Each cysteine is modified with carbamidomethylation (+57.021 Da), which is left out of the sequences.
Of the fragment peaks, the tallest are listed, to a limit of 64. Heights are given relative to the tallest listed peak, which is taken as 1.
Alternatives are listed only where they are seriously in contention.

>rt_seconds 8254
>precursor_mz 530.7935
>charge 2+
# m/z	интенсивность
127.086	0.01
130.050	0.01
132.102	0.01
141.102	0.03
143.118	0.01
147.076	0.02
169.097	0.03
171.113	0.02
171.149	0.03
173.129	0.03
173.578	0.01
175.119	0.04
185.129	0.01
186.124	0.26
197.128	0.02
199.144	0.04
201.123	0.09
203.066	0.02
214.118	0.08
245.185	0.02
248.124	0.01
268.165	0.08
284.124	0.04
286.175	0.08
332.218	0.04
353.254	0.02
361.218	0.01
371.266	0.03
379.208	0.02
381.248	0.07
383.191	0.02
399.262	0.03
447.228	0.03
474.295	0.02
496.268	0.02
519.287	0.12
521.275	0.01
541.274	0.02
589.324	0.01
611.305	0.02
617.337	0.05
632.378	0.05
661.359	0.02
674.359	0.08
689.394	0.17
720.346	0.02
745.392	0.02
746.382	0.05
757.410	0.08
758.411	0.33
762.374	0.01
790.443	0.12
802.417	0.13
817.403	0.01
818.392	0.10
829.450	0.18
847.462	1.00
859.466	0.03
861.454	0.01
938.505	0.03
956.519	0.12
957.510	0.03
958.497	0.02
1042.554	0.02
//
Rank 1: NVGTGLGTSVR (near certain)
Formula: C43H77N15O16; Precursor error: +4.9 ppm; Explained intensity: 49%; Bond coverage: 7 of 10; Order not fixed by the main ion series: N1-V2, G7-T8, S9-V10
Explained peaks:
ion	m/z
int(GL-28)	143.118
int(GL)	171.113
y1	175.119
a2	186.124
b2	214.118
y3	361.218
y5	519.287
y6	632.378
y7	689.394
y8	790.443
y9-18	829.450
y9	847.462

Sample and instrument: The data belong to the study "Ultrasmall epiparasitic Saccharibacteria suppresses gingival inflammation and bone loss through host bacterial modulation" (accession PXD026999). The biological source of the sample is Schaalia odontolytica. Experimental condition: material: cell wall; medium: brain heart infusion (BHI) broth; time: 24 h growth; extract: mutanolysin-released cell wall proteins. Enzyme: trypsin. Recorded on Orbitrap Fusion.